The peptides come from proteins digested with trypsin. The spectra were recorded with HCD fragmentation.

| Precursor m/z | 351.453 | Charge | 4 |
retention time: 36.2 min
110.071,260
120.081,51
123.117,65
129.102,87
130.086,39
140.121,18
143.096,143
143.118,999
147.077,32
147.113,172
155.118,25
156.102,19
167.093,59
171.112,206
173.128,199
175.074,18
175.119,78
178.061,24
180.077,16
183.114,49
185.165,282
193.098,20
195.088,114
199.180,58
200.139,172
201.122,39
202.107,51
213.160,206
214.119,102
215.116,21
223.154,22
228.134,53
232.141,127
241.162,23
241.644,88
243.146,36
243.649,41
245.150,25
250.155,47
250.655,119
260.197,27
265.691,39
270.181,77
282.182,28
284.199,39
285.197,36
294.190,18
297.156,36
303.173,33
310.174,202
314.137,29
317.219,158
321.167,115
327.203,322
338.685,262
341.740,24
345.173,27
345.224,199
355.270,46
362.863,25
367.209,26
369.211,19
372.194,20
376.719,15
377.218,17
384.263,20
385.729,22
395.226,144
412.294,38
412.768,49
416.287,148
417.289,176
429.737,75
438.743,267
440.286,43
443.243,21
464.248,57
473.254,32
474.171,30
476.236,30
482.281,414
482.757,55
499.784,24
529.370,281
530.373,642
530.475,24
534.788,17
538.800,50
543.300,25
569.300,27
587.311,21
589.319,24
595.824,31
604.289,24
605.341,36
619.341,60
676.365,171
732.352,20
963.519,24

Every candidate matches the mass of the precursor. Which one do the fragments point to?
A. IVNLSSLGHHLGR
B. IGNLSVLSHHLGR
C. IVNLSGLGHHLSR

Choice A (IVNLSSLGHHLGR).

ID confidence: 0.99
Peak annotations: y4 (482.281); b3 (327.203); a2 (185.165); y8^2 (438.743); y6^2 (338.685); immonium H (110.071); b2 (213.160); y5^2 (310.174); y3 (345.224); y6 (676.365); y7^2 (395.226); y2 (232.141); y4^2 (241.644); y1 (175.119); y8-H2O^2 (429.737); y5 (619.341); y10^2 (538.800); b4 (440.286); a4 (412.294); y9-H2O^2 (473.254); y11^2 (595.824); y9 (963.519); y11-NH3^2 (587.311); y2-NH3 (215.116)